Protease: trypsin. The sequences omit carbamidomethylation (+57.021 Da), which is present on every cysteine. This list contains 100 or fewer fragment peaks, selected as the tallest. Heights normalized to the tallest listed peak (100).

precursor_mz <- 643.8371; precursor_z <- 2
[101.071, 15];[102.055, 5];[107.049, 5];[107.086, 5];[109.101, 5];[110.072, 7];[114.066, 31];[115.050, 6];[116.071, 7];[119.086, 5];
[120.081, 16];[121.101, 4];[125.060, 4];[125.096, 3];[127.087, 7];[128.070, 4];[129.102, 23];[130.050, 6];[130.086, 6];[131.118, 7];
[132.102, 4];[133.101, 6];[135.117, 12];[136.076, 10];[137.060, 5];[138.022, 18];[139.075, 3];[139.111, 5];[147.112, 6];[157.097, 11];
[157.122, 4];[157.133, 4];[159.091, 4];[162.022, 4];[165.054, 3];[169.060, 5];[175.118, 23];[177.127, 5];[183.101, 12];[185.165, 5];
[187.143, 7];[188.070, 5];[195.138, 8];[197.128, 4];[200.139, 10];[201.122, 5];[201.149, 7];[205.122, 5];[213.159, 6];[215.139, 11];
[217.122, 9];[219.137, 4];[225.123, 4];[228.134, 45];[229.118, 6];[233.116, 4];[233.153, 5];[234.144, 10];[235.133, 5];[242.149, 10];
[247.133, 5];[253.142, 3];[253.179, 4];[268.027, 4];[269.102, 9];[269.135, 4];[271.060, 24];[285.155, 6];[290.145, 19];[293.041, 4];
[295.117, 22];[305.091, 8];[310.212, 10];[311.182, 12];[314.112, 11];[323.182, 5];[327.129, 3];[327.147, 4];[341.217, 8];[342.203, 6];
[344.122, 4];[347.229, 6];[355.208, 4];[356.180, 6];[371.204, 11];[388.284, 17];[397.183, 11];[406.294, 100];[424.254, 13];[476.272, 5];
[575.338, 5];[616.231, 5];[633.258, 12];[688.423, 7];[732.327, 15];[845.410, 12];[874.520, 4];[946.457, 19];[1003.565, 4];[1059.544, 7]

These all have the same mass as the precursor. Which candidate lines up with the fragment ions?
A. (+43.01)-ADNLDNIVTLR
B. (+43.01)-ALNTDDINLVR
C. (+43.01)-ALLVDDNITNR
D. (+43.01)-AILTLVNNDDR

Result: D, (+43.01)-AILTLVNNDDR. Ion types: b and y; matched: 3 for A, 4 for B, 6 for C and 10 for D.

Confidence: 85%
Peak assignments: b1 = 115.050; y1 = 175.118; a2 = 200.139; b2 = 228.134; y2 = 290.145; b3 = 341.217; int NND = 344.122; b4-H2O = 424.254; y5-NH3 = 616.231; y5 = 633.258; y6 = 732.327; y7 = 845.410; y8 = 946.457; y9 = 1059.544